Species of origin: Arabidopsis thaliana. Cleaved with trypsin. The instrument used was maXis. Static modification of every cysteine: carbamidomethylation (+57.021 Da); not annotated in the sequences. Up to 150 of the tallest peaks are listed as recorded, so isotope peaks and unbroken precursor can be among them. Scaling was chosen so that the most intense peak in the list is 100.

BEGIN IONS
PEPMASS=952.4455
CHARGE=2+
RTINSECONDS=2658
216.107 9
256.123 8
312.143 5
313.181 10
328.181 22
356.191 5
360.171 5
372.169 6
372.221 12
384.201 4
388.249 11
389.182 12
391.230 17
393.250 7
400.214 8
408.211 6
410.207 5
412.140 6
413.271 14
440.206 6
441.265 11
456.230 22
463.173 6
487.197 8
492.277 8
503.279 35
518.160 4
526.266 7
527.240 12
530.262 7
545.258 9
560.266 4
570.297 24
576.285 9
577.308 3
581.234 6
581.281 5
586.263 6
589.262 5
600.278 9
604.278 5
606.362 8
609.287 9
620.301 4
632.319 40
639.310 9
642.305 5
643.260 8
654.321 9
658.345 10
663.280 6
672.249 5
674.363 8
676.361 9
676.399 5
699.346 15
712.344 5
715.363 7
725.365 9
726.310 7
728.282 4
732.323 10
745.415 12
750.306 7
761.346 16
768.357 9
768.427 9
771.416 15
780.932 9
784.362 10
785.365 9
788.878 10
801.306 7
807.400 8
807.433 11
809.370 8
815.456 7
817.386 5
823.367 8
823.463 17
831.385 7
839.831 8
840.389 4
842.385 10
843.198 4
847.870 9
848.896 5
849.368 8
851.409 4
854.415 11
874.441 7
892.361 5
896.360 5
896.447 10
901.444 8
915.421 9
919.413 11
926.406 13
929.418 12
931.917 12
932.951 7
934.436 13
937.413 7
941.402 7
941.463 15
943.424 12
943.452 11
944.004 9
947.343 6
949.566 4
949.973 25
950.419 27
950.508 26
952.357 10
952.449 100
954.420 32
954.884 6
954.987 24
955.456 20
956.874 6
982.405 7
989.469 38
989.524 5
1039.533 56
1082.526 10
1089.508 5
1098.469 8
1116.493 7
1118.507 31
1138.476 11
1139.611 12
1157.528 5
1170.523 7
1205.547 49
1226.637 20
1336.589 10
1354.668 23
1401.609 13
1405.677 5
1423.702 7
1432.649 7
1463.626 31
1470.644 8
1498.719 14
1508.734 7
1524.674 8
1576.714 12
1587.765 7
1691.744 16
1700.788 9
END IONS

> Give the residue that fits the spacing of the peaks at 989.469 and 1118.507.
The residue matching the gap of 129.038 is glutamate (E), residue mass 129.043.

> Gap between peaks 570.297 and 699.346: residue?
The spacing of 129.049 matches glutamate (E), whose residue mass is 129.043.

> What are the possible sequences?
VIDLEESEDEIEDIQK
Est. probability: 90%
Could also be: none found

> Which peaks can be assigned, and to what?
b3 at 328.18, y3 at 388.25, a4 at 413.27, b4 at 441.27, internal-DLEE at 487.20, y4 at 503.28, b5 at 570.30, y5 at 632.32, b6 at 699.35, y12++ at 732.32, y6 at 745.42, b7-H2O at 768.36, y7 at 874.44, b8 at 915.42, p-H2O++ at 943.45, p++ at 952.45, y8 at 989.47, y9 at 1118.51, y10 at 1205.55, b12 at 1401.61, y12 at 1463.63, y13 at 1576.71, y14 at 1691.74

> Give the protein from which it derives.
non-specific serine/threonine protein kinase (C24_LOCUS12725, A0A5S9XCI6), residues 112 to 127 (other genes whose proteins hold it: 9).

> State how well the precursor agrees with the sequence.
By calculation the m/z is 952.4546, which means an error of -9.5 ppm.

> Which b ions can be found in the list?
b3, b4, b5, b6, b8 and b12.